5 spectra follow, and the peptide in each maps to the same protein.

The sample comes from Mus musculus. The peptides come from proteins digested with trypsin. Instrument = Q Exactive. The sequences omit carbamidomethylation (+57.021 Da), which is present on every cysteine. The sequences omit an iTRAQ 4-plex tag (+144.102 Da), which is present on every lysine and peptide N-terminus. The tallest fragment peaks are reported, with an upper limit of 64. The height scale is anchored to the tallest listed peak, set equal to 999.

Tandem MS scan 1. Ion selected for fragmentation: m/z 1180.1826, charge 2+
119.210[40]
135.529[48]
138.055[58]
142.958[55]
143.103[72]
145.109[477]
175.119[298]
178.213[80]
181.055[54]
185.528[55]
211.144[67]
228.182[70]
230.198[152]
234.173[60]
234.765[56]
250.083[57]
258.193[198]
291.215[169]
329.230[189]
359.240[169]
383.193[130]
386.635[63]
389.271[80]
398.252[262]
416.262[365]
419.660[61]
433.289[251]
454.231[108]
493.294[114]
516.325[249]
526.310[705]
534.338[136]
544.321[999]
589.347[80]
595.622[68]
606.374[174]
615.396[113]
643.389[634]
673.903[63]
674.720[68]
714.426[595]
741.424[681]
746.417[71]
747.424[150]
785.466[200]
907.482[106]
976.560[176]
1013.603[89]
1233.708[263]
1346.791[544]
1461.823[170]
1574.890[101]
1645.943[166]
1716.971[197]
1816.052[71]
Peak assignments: y1 at 175.119, y3 at 359.240, y7 at 741.424, y10 at 1233.708, y11 at 1346.791, y11²⁺ at 673.903, y12 at 1461.823, y13 at 1574.890, y14 at 1645.943, y15 at 1716.971, y16 at 1816.052, b1 at 258.193, b2 at 329.230, b3 at 416.262, b4 at 544.321, b5 at 643.389, b6 at 714.426, b7 at 785.466, b3-H2O at 398.252, b4-H2O at 526.310, a1 at 230.198, a4 at 516.325, a5 at 615.396, int. PGVE at 383.193, int. PGVEA at 454.231, int. LGYK at 606.374, tag ion at 145.109
Likeliest peptide: IASQVAALDLGYKPGVEAIR
Confidence: near certain

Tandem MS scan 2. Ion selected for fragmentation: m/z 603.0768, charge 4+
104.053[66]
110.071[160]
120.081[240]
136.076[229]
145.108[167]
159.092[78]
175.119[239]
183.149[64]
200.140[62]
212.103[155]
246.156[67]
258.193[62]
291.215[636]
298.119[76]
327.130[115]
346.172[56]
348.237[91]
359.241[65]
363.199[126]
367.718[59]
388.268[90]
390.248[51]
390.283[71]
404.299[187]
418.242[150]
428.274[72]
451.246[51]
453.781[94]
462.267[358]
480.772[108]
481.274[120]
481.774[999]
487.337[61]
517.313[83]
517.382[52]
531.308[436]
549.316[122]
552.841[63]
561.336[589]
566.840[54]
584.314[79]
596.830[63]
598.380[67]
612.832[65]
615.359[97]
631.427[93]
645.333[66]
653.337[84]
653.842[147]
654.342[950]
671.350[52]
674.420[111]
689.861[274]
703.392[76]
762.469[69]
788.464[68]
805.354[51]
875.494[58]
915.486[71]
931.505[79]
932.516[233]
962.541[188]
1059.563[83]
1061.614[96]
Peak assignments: y1 at 175.119, y3 at 363.199, y4 at 462.267, y5 at 561.336, y6 at 674.420, y7 at 788.464, y8 at 875.494, y9 at 932.516, b4²⁺ at 367.718, b6 at 962.541, b6²⁺ at 481.774, b7 at 1061.614, b7²⁺ at 531.308, b8²⁺ at 596.830, b9²⁺ at 654.342, b10²⁺ at 689.861, y3-NH3 at 346.172, y9-NH3 at 915.486, b9-H2O²⁺ at 645.333, imm. M at 104.053, tag ion at 145.108
Likeliest peptide: KTESIDVMDAVGSNIVVSTR
Confidence: near certain

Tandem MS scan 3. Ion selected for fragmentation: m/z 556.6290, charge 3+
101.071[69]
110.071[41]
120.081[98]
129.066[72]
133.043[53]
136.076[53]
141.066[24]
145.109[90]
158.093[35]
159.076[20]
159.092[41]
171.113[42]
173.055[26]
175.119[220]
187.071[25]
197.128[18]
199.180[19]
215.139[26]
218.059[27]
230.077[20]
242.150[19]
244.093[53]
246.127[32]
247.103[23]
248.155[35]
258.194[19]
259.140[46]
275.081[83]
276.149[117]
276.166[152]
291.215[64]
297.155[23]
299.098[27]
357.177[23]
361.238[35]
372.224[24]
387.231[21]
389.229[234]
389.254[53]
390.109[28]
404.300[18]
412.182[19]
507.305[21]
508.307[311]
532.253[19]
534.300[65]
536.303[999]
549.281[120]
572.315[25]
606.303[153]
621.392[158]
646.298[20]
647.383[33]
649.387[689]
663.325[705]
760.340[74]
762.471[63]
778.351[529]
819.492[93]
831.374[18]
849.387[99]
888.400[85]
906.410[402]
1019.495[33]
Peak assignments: y1 at 175.119, y2 at 276.166, y3 at 389.254, y4 at 549.281, y5 at 606.303, y6 at 663.325, y7 at 778.351, y8 at 849.387, y9 at 906.410, y10 at 1019.495, b1 at 276.149, b3 at 536.303, b4 at 649.387, b5 at 762.471, b6 at 819.492, y1-NH3 at 158.093, y2-NH3 at 259.140, y3-NH3 at 372.224, y4-NH3 at 532.253, y6-NH3 at 646.298, y7-H2O at 760.340, y8-H2O at 831.374, y9-H2O at 888.400, a1 at 248.155, a2 at 361.238, a3 at 508.307, a4 at 621.392, int. GA-CO at 101.071, int. GA at 129.066, int. AD-CO at 159.076, int. LG at 171.113, int. DG at 173.055, int. AD at 187.071, int. IT-H2O at 197.128, int. IT at 215.139, int. GC at 218.059, int. DGG at 230.077, int. LGA at 242.150, int. GAD at 244.093, int. GGC at 275.081, int. LGAD at 357.177, int. DGGC at 390.109, imm. F at 120.081, imm. C(cam) at 133.043, tag ion at 145.109
Likeliest peptide: MLFLLGADGGCITR
Confidence: near certain

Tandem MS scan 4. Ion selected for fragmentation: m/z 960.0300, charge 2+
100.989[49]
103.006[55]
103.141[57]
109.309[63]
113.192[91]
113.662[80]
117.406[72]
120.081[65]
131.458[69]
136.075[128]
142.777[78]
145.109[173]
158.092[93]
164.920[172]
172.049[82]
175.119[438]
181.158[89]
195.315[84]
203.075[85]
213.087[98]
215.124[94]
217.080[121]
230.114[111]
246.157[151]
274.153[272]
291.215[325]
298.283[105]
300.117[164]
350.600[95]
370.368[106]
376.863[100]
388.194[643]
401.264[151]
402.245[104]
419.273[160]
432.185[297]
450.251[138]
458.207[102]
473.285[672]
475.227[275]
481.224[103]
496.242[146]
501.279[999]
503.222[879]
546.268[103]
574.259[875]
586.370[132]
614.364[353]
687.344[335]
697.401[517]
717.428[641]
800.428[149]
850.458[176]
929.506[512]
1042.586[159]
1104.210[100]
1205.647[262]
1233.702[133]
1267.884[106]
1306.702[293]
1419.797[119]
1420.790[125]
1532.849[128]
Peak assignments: y1 at 291.215, y2 at 419.273, y6 at 850.458, b3 at 432.185, b4 at 503.222, b5 at 574.259, b6 at 687.344, b7 at 800.428, y2-H2O at 401.264, y2-NH3 at 402.245, a4 at 475.227, a5 at 546.268, tag ion at 145.109
Likeliest peptide: DDGAAILVAVSNMVQK
Confidence: near certain

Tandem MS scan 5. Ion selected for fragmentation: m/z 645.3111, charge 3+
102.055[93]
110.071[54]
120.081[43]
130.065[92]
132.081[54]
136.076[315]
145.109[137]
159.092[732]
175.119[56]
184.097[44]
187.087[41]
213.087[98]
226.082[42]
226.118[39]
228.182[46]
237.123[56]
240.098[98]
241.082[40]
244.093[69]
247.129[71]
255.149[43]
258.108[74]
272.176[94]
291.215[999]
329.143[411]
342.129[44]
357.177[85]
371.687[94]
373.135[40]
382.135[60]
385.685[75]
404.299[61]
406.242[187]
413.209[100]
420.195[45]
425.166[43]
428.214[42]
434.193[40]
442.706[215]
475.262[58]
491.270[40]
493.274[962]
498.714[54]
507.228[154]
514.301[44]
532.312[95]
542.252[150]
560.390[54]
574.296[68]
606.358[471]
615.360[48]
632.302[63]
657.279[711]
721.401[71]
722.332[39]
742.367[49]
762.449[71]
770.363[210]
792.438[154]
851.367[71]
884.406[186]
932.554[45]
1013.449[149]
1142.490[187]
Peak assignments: y1 at 291.215, y2 at 406.242, y3 at 493.274, y4 at 606.358, y5 at 792.438, b2 at 413.209, b3 at 542.252, b4 at 657.279, b4²⁺ at 329.143, b5 at 770.363, b5²⁺ at 385.685, b6 at 884.406, b6²⁺ at 442.706, b7 at 1013.449, b7²⁺ at 507.228, b8 at 1142.490, y3-H2O at 475.262, b6-NH3²⁺ at 434.193, b7-NH3²⁺ at 498.714, a5 at 742.367, int. NE-H2O at 226.082, int. NE at 244.093, int. INE at 357.177, int. NEE at 373.135, int. HED at 382.135, imm. E at 102.055, imm. H at 110.071, imm. W at 159.092, tag ion at 145.109
Likeliest peptide: MHEDINEEWISDK
Confidence: near certain

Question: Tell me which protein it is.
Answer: NADH-ubiquinone oxidoreductase 75 kDa subunit, mitochondrial (Ndufs1, Q91VD9).

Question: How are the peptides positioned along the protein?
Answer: KTESIDVMDAVGSNIVVSTR (247-266), MHEDINEEWISDK (277-289), DDGAAILVAVSNMVQK (484-499), IASQVAALDLGYKPGVEAIR (519-538), MLFLLGADGGCITR (544-557).

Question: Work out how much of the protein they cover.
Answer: The peptides cover 83 of the 727 residues, i.e. 11%.